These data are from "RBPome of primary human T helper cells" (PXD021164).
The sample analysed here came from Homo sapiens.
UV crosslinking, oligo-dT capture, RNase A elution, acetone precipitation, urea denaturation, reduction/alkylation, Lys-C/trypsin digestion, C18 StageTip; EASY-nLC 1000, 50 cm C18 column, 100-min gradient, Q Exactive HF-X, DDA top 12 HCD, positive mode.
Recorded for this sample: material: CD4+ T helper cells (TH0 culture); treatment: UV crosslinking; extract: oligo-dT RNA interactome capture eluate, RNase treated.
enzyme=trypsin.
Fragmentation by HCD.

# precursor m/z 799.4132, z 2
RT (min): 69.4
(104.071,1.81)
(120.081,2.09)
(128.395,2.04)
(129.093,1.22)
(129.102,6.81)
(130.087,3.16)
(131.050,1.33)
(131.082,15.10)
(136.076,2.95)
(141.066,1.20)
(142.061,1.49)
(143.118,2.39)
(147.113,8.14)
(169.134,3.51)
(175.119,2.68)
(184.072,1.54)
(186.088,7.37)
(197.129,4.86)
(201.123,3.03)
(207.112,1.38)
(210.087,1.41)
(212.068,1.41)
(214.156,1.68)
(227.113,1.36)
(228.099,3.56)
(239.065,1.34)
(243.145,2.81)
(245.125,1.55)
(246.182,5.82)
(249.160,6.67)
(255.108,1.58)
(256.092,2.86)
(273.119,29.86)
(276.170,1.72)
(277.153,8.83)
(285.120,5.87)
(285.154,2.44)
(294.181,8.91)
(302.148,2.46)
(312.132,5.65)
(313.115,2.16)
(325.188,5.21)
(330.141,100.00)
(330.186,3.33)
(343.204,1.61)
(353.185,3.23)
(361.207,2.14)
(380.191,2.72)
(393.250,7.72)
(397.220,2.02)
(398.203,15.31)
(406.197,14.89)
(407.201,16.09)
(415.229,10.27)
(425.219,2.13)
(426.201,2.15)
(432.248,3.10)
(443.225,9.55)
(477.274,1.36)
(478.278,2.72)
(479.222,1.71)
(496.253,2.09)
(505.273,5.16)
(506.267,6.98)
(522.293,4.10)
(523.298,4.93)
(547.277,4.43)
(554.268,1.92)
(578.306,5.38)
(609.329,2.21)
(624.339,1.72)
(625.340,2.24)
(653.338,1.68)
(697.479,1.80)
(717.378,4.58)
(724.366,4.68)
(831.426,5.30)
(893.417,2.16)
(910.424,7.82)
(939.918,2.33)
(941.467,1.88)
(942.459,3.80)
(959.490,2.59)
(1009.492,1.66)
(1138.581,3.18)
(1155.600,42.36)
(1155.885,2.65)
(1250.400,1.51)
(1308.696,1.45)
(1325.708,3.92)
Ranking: {"[+57.0215]-TNGLPVQNGIDADVK": "leaning"}
Peak identities: 330.141 [b3] | 1155.600 [y11] | 273.119 [b2] | 131.082 [a1] | 415.229 [a4] | 443.225 [b4] | 147.113 [y1] | 129.102 [y1-H2O] | 246.182 [y2] | 312.132 [b3-H2O] | 578.306 [y11^2] | 831.426 [y8] | 325.188 [int(PVQ)] | 197.129 [int(PV)] | 717.378 [y7] | 547.277 [y5] | 1325.708 [y13] | 942.459 [y9-NH3] | 169.134 [int(PV-CO)] | 1138.581 [y11-NH3] | 130.087 [y1-NH3] | 432.248 [y4] | 256.092 [b2-NH3] | 959.490 [y9] | 302.148 [a3] | 285.154 [int(NGL)] | 313.115 [b3-NH3] | 426.201 [b4-NH3] | 361.207 [y3] | 425.219 [b4-H2O] | 496.253 [int(PVQNG)] | 941.467 [y9-H2O] | 343.204 [y3-H2O] | 255.108 [b2-H2O] | 245.125 [a2] | 1308.696 [y13-NH3]